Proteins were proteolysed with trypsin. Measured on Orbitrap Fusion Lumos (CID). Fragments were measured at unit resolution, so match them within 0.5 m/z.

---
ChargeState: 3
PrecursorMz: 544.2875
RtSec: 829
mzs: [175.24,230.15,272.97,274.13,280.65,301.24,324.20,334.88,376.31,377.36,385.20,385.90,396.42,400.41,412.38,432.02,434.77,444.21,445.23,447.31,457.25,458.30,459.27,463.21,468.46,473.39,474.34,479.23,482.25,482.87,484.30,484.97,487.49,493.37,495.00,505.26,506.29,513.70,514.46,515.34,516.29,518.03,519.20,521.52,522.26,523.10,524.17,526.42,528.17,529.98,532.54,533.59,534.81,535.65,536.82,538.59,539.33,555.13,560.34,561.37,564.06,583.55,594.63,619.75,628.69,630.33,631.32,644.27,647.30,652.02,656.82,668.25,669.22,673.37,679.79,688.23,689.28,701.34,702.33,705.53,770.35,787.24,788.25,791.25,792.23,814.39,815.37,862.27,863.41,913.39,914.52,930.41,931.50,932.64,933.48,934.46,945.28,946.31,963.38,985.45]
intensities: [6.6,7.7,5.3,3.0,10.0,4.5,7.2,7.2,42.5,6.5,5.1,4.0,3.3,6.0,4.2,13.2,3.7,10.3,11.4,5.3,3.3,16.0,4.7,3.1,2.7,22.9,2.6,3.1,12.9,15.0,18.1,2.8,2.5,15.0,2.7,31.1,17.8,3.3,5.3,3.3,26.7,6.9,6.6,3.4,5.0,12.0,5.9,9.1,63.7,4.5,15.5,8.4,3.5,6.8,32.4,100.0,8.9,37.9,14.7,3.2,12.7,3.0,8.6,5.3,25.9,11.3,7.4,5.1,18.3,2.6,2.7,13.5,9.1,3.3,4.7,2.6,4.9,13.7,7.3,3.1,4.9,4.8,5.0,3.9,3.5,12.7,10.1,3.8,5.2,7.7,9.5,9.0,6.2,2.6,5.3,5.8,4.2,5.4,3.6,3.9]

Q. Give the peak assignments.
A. 376.31 [y1], 377.36 [y1 isotope], 432.02 [b7 2+], 473.39 [b8-H2O 2+], 482.25 [b8 2+], 505.26 [y2], 523.10 [y7 2+], 538.59 [precursor-H2O 3+], 555.13 [b9-H2O 2+], 564.06 [b9 2+], 628.69 [b10 2+], 668.25 [y3], 791.25 [b6], 862.27 [b7], 963.38 [b8]

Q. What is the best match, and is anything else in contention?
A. [TMT6plex]-NADGGFATYEK[TMT6plex]
Chance of being right: 0.99

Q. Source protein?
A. Lanosterol synthase (Lss, Q8BLN5), residues 496 to 506.

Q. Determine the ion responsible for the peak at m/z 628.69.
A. m/z 628.69 is assigned as b10 2+, that is, the first 10 residues (NADGGFATYE), charge 2+.

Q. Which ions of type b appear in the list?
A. b6, b7, b8, b9 and b10.

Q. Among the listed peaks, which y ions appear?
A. y1, y2, y3 and y7.